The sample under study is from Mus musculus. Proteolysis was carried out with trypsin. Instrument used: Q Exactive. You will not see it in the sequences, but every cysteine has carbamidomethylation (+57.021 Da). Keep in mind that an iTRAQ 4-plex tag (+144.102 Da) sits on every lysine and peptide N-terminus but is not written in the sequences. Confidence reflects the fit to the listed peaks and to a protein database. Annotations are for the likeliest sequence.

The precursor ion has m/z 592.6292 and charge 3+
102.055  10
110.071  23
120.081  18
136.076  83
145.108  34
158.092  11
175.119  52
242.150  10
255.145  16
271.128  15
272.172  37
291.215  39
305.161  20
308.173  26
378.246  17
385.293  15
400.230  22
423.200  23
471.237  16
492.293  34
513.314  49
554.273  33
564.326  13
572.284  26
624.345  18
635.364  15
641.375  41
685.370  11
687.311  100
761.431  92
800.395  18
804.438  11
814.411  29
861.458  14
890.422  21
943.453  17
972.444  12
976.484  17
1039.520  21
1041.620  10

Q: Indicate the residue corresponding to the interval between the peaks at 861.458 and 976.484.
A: For a gap of 115.026, the match is asparagine (N) with deamidation, with residue mass 115.027.

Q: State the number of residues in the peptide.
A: It contains 13 residues.

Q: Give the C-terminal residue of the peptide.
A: R (arginine).

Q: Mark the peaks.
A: 175.119 [y1+ +R], 272.172 [y2+ +P], 400.230 [y3+ +Q], 513.314 [y4+ +I], 641.375 [y5+ +Q], 804.438 [y6+ +Y], 861.458 [y7+ +G], 976.484 [y8+ +N(deam)], 308.173 [b1+ +Y], 471.237 [b2+ +Y], 572.284 [b3+ +T], 687.311 [b4+ +D], 800.395 [b5+ +L], 972.444 [b7+ +N(deam)G], 158.092 [y1-NH3+], 255.145 [y2-NH3+], 624.345 [y5-NH3+], 554.273 [b3-H2O+], 242.150 [QI internal], 136.076 [immonium Y], 145.108 [whole tag]

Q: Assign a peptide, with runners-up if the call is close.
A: YYTDLN(deam)GYQIQPR (confidence 99%)

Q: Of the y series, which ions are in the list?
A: y1, y2, y3, y4, y5, y6, y7 and y8.

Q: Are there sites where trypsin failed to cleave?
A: None were missed.

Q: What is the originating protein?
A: Alpha-mannosidase 2 (Man2a1, P27046), residues 893 to 905.